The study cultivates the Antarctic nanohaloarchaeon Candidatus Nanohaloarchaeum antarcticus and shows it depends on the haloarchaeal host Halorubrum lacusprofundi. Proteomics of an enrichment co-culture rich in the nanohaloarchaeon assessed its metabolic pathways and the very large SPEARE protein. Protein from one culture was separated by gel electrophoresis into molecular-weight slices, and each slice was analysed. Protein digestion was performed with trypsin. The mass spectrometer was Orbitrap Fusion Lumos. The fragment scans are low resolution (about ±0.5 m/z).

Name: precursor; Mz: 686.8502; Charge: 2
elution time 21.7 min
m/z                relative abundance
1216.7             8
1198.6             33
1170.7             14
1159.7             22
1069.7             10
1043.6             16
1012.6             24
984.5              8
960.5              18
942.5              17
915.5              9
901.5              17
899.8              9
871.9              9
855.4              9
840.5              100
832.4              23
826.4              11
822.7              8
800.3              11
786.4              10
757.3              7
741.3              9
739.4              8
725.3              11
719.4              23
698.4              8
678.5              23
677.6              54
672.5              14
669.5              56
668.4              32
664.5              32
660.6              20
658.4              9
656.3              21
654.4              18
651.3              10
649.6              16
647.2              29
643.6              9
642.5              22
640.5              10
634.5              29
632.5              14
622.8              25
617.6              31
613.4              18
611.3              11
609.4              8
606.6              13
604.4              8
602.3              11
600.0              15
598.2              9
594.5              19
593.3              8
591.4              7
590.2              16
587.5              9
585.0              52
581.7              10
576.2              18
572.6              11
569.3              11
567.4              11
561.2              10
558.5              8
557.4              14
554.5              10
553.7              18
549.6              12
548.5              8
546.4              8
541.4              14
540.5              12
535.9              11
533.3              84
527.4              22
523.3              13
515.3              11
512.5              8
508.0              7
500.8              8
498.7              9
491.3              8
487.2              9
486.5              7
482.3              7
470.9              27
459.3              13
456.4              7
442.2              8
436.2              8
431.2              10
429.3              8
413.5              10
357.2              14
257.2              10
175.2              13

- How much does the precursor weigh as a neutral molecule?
  Neutral mass = 2 × (m/z − 1.00728) = 1371.686 Da.

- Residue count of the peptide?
  It contains 13 residues.

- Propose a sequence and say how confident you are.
  GRAQQIADTAGER
Match probability: 0.99
Runners-up: n/a

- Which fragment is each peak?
  y1 (175.2), a3 (257.2), b5-H2O (523.3), y5 (533.3), b5 (541.4), b6 (654.4), y12 2+ (658.4), precursor-H2O 2+ (677.6), y7 (719.4), y8 (832.4), b8 (840.5), y9-H2O (942.5), y9 (960.5), a10 (984.5), b10 (1012.6), y11 (1159.7), b12 (1198.6)

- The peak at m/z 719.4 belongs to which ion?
  The annotation at m/z 719.4 is y7, which stands for the last 7 residues (ADTAGER), charge 1+.

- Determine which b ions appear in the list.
  b5, b6, b8, b10 and b12.

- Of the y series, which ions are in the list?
  y1, y5, y7, y8, y9, y11 and y12.

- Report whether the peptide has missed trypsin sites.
  The enzyme failed to cut after R2, giving a count of 1.